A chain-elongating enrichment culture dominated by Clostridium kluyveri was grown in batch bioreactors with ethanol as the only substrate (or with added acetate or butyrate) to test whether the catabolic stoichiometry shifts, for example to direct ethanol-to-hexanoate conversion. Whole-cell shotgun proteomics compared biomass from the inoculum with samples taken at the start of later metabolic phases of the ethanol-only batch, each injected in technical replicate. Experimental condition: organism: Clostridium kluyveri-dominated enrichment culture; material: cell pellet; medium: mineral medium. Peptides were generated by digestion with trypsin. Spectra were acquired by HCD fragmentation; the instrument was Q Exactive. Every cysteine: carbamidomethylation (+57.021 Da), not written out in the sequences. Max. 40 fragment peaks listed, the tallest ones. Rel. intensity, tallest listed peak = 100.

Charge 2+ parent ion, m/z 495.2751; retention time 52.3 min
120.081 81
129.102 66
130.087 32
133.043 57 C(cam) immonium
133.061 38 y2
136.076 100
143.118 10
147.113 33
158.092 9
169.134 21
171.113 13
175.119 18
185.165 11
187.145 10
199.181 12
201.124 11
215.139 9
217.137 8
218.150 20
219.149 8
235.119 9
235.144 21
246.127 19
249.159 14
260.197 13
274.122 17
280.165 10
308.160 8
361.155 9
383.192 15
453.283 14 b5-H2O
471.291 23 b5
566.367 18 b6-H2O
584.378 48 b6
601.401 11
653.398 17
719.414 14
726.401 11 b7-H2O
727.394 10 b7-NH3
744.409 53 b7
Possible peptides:
1. KGLATLCIGG	90%
Monoisotopic mass: 988.5376 Da; Bonds covered: 4 of 9; Neutral mass: 988.536 Da